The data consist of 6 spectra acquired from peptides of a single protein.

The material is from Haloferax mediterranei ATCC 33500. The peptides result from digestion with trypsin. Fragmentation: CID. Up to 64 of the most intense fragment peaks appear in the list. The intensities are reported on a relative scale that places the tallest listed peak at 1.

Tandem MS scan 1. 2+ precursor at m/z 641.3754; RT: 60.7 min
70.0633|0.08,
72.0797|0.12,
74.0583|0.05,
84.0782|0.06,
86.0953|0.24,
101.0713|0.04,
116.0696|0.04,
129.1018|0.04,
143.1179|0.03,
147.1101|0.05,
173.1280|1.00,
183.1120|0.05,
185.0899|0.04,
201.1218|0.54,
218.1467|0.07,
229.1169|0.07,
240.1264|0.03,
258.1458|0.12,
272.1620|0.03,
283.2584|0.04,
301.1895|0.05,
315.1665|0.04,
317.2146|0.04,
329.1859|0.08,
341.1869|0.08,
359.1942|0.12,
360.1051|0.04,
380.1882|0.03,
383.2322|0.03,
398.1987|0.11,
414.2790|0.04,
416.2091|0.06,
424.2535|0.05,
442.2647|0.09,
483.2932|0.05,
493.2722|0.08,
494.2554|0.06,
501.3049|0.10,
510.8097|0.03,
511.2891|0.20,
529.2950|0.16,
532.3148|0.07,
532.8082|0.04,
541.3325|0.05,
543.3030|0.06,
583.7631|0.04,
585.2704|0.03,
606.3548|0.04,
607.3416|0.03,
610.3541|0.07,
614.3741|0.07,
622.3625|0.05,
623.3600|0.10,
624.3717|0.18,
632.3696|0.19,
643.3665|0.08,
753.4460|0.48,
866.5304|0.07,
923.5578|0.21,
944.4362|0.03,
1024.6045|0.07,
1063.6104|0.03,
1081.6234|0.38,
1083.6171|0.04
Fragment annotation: 147.11 -> y1 +K, 218.15 -> y2 +A, 317.21 -> y3 +V, 543.30 -> y5 +PE, 753.45 -> y7 +LP, 866.53 -> y8 +I, 923.56 -> y9 +G, 1024.60 -> y10 +T, 1081.62 -> y11 +G, 201.12 -> b2 +TV, 258.15 -> b3 +G, 359.19 -> b4 +T, 416.21 -> b5 +G, 529.30 -> b6 +I, 129.10 -> y1-H2O, 622.36 -> y6-H2O, 1063.61 -> y11-H2O, 532.31 -> y11-H2O²⁺, 532.81 -> y11-NH3²⁺, 183.11 -> b2-H2O, 341.19 -> b4-H2O, 398.20 -> b5-H2O, 511.29 -> b6-H2O, 624.37 -> b7-H2O, 74.06 -> a1, 173.13 -> a2, 632.37 -> parent-H2O²⁺, 229.12 -> internal EV, 315.17 -> internal VGTG, 494.26 -> internal PPEVA, 70.06 -> imm. P, 72.08 -> imm. V, 86.10 -> imm. L/I
Interpretation: TVGTGILPPEVAK
Posterior probability: 0.99
Other candidates: n/a

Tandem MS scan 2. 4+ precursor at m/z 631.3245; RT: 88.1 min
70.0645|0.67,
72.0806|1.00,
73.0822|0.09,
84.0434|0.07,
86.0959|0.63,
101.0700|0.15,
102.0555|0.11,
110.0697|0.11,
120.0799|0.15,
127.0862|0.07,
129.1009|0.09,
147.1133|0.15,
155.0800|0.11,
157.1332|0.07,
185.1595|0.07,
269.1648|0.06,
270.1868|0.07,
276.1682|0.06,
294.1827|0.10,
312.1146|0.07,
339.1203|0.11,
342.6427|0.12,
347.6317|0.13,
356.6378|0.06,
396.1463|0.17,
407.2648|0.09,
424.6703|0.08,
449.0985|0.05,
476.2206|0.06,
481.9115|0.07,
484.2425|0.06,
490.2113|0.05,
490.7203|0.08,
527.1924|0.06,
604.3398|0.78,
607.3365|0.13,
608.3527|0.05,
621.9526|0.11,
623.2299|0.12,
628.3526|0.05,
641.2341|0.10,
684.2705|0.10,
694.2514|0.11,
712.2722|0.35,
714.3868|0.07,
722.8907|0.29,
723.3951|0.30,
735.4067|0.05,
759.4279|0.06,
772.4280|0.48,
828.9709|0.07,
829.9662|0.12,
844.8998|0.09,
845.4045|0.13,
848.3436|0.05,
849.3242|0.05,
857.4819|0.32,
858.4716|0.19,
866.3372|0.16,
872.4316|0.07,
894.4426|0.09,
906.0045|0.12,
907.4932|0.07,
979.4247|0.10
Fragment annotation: 147.11 -> y1 +K, 294.18 -> y2 +F, 407.26 -> y3 +L, 607.34 -> y5 +EA, 735.41 -> y6 +Q, 722.89 -> y12²⁺, 772.43 -> y13²⁺ +V, 828.97 -> y14²⁺ +L, 857.48 -> y15²⁺ +G, 906.00 -> y16²⁺ +P, 604.34 -> y16³⁺, 396.15 -> b3 +EEH, 527.19 -> b4 +M, 641.23 -> b5 +N, 712.27 -> b6 +A, 356.64 -> b6²⁺, 866.34 -> b8 +PG, 979.42 -> b9 +L, 490.21 -> b9²⁺, 844.90 -> b15²⁺, 894.44 -> b16²⁺ +V, 129.10 -> y1-H2O, 276.17 -> y2-H2O, 714.39 -> y12-NH3²⁺, 623.23 -> b5-H2O, 312.11 -> b5-H2O²⁺, 694.25 -> b6-H2O, 347.63 -> b6-H2O²⁺, 848.34 -> b8-H2O, 849.32 -> b8-NH3, 424.67 -> b8-H2O²⁺, 102.06 -> a1, 127.09 -> internal PG-CO, 155.08 -> internal PG, 70.06 -> imm. P, 72.08 -> imm. V, 84.04 -> imm. E-H2O, 86.10 -> imm. L/I, 101.07 -> imm. Q, 110.07 -> imm. H, 120.08 -> imm. F, 723.40 -> y12²⁺ iso1, 845.40 -> b15²⁺ iso1
Interpretation: EEHMNAPGLVIRPDEVQEALFK
Posterior probability: 0.99
Other candidates: n/a

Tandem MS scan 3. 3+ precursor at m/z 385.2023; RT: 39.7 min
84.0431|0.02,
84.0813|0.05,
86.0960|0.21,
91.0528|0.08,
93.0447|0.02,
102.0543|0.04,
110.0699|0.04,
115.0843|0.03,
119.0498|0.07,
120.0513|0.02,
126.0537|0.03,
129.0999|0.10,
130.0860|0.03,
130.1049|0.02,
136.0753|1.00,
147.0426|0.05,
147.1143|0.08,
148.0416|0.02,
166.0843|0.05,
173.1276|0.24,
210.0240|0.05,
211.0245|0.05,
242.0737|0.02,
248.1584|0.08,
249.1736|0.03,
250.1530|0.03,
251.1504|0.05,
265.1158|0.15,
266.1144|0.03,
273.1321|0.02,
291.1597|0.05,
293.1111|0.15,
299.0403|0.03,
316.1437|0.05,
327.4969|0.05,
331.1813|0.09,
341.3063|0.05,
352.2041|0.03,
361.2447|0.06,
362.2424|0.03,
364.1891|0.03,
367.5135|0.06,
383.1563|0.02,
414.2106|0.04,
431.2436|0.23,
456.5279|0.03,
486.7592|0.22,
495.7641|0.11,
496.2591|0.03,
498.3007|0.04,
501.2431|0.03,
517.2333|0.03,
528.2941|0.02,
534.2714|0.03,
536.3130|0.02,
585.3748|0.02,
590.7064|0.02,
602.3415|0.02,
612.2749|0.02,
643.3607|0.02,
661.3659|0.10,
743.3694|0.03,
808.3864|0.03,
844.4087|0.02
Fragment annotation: 147.11 -> y1 +K, 248.16 -> y2 +T, 361.24 -> y3 +L, 498.30 -> y4 +H, 661.37 -> y5 +Y, 331.18 -> y5²⁺, 431.24 -> y7²⁺ +SI, 495.76 -> y8²⁺ +E, 293.11 -> b2 +YE, 129.10 -> y1-H2O, 130.09 -> y1-NH3, 643.36 -> y5-H2O, 486.76 -> y8-H2O²⁺, 265.12 -> a2, 251.15 -> internal HL, 414.21 -> internal IYH, 501.24 -> internal SIYH, 84.04 -> imm. E-H2O, 84.08 -> imm. K-NH3, 86.10 -> imm. L/I, 102.05 -> imm. E, 110.07 -> imm. H, 136.08 -> imm. Y, 130.10 -> y1-H2O iso1
Interpretation: YESIYHLTK
Posterior probability: 0.99
Other candidates: n/a

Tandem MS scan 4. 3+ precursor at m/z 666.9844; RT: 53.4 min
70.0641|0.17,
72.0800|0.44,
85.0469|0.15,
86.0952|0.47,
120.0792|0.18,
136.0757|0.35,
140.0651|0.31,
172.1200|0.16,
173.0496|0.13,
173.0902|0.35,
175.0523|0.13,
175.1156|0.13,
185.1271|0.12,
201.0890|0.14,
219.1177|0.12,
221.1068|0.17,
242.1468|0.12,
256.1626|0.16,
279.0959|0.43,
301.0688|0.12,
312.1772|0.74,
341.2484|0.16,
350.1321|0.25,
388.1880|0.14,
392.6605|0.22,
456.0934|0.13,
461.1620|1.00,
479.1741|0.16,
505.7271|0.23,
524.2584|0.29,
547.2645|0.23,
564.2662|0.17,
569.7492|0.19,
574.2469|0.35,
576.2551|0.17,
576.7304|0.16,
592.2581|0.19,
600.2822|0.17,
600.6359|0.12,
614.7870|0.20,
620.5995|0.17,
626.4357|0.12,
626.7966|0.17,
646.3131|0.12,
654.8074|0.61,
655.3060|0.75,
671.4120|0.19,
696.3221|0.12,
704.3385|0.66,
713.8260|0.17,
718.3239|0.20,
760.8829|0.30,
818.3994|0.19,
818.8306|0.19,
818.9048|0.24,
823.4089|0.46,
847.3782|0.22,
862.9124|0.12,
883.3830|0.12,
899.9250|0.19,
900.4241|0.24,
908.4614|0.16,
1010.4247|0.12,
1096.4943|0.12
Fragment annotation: 175.12 -> y1 +R, 312.18 -> y2 +H, 524.26 -> y4 +PD, 718.32 -> y6 +GH, 847.38 -> y7 +E, 1010.42 -> y8 +Y, 505.73 -> y8²⁺, 569.75 -> y9²⁺ +Q, 654.81 -> y11²⁺ +GI, 704.34 -> y12²⁺ +V, 760.88 -> y13²⁺ +L, 818.40 -> y14²⁺ +D, 899.93 -> y15²⁺ +Y, 600.28 -> y15³⁺, 201.09 -> b2 +EA, 479.17 -> b4 +YD, 592.26 -> b5 +L, 461.16 -> b4-H2O, 574.25 -> b5-H2O, 173.09 -> a2, 564.27 -> a5, 242.15 -> internal IQ, 279.10 -> internal YD, 350.13 -> internal AYD, 70.06 -> imm. P, 72.08 -> imm. V, 86.10 -> imm. L/I, 136.08 -> imm. Y, 655.31 -> y11²⁺ iso1, 818.90 -> y14²⁺ iso1, 900.42 -> y15²⁺ iso1
Interpretation: EAYDLVGIQYEGHPDHR
Posterior probability: 0.99
Other candidates: n/a

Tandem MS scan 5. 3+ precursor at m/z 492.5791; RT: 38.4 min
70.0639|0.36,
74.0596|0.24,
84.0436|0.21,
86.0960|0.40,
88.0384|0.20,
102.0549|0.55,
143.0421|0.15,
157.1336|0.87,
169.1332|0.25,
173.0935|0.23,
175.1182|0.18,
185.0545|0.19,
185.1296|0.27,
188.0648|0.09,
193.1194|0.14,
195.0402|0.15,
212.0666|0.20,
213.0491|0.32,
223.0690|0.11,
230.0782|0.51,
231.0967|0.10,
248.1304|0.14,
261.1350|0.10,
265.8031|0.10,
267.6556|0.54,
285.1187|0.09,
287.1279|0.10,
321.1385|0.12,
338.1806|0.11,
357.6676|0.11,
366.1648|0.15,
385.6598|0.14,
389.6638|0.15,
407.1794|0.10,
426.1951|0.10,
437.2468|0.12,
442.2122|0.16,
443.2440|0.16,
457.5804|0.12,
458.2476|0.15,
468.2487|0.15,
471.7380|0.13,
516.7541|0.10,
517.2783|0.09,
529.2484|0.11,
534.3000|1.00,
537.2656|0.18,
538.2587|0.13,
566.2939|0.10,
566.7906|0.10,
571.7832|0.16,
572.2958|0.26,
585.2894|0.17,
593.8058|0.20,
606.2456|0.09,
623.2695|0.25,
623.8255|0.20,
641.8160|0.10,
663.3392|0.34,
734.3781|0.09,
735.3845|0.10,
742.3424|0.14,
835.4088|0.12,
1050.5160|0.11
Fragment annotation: 175.12 -> y1 +R, 338.18 -> y2 +Y, 437.25 -> y3 +V, 534.30 -> y4 +P, 267.66 -> y4²⁺, 663.34 -> y5 +E, 734.38 -> y6 +A, 1050.52 -> y9 +SQT, 623.83 -> y11²⁺ +PV, 230.08 -> b2 +DN, 426.20 -> b4 +PV, 742.34 -> b7 +SQT, 517.28 -> y4-NH3, 516.75 -> y9-H2O²⁺, 566.29 -> y10-H2O²⁺, 566.79 -> y10-NH3²⁺, 212.07 -> b2-H2O, 213.05 -> b2-NH3, 623.27 -> b6-H2O, 88.04 -> a1, 70.06 -> imm. P, 74.06 -> imm. T, 84.04 -> imm. E-H2O, 102.05 -> imm. E
Interpretation: DNPVSQTAEPVYR
Posterior probability: 0.99
Other candidates: n/a

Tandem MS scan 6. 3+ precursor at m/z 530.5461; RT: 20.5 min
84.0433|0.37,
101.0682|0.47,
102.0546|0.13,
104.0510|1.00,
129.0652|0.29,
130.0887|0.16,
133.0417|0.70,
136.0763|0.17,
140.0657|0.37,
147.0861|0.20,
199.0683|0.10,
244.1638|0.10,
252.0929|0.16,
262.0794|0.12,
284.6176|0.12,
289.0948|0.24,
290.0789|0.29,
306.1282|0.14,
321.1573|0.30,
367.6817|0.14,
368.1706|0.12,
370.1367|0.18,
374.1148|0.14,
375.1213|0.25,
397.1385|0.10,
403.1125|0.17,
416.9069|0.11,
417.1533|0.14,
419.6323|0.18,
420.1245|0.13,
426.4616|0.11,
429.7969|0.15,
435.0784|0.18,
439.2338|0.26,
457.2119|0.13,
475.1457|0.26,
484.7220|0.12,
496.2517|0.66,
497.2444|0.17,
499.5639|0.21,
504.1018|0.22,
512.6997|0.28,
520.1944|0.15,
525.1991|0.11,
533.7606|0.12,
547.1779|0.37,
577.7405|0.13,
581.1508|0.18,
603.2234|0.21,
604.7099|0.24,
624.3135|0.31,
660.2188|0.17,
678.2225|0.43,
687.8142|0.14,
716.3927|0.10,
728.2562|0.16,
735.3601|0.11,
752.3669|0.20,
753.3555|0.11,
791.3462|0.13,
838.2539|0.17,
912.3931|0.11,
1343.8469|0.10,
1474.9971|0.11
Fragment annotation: 439.23 -> y3 +TYR, 496.25 -> y4 +G, 624.31 -> y5 +Q, 752.37 -> y6 +Q, 912.39 -> y7 +C[Carbamidomethyl], 290.08 -> b2 +C[Carbamidomethyl]E, 547.18 -> b4 +EQ, 678.22 -> b5 +M, 838.25 -> b6 +C[Carbamidomethyl], 321.16 -> y2-NH3, 367.68 -> y6-H2O²⁺, 368.17 -> y6-NH3²⁺, 577.74 -> y9-NH3²⁺, 660.22 -> b5-H2O, 133.04 -> a1, 289.09 -> internal C[Carbamidomethyl]Q, 417.15 -> internal C[Carbamidomethyl]QQ, 84.04 -> imm. E-H2O, 102.05 -> imm. E, 104.05 -> imm. M, 136.08 -> imm. Y
Interpretation: C[Carbamidomethyl]EEQMC[Carbamidomethyl]QQGTYR
Posterior probability: 0.99
Other candidates: n/a

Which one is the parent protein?
NADH dehydrogenase, subunit CD (Ubiquinone) (nuoCD, I3R386).

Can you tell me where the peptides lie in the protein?
EEHMNAPGLVIRPDEVQEALFK (36-57), YESIYHLTK (79-87), DNPVSQTAEPVYR (104-116), EAYDLVGIQYEGHPDHR (124-140), CEEQMCQQGTYR (225-236), TVGTGILPPEVAK (385-397).

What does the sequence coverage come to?
The protein has 557 residues and they cover 86 of them (15%).